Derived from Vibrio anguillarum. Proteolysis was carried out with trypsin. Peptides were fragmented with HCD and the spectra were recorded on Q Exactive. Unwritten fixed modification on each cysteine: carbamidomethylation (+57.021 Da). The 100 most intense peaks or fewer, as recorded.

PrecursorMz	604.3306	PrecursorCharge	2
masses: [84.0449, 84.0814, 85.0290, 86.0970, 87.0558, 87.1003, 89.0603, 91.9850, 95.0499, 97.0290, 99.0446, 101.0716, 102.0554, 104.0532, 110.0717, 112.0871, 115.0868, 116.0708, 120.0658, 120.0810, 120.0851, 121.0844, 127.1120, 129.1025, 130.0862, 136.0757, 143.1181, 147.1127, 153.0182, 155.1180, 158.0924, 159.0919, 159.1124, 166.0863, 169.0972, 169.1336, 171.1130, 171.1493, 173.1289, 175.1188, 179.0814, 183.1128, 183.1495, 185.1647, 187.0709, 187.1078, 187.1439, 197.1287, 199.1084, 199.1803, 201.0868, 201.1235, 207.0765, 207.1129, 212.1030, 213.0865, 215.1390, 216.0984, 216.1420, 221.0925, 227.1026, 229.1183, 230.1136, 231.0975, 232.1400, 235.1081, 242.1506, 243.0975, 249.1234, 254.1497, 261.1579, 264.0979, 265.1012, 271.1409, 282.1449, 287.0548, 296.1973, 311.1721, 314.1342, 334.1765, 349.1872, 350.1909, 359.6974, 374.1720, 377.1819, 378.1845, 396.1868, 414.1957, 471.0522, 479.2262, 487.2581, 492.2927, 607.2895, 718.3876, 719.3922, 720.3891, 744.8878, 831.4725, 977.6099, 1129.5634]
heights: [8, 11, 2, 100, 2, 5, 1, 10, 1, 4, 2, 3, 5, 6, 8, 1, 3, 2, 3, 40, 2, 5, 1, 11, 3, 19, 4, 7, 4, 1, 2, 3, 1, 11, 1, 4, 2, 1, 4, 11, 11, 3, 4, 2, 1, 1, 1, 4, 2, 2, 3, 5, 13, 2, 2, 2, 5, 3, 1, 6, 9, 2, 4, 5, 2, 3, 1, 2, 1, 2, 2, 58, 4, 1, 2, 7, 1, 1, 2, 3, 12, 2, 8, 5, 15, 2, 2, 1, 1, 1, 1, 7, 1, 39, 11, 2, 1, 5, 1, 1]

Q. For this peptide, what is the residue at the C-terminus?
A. The residue is arginine (R).

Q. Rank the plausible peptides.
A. [Carbamyl]-YGLIPEFIGR
Confidence: good
Competing matches: nothing close

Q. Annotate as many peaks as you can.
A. 84.0449: imm. E-H2O | 86.0970: imm. L/I | 87.1003: imm. L/I 13C | 102.0554: imm. E | 112.0871: imm. R-NH3 | 120.0810: imm. F | 121.0844: imm. F 13C | 136.0757: imm. Y | 143.1181: internal GL-CO | 158.0924: y1-NH3 | 171.1130: internal GL | 175.1188: y1 | 179.0814: a1 | 199.1084: internal PE-CO | 207.0765: b1 | 227.1026: internal PE | 232.1400: y2 | 261.1579: internal FI | 264.0979: b2 | 265.1012: b2 13C | 311.1721: y5^2+ | 349.1872: a3 | 350.1909: a3 13C | 359.6974: y6^2+ | 374.1720: internal PEF | 377.1819: b3 | 378.1845: b3 13C | 487.2581: internal IPEF | 492.2927: y4 | 718.3876: y6 | 719.3922: y6 13C | 720.3891: y6 13C2 | 831.4725: y7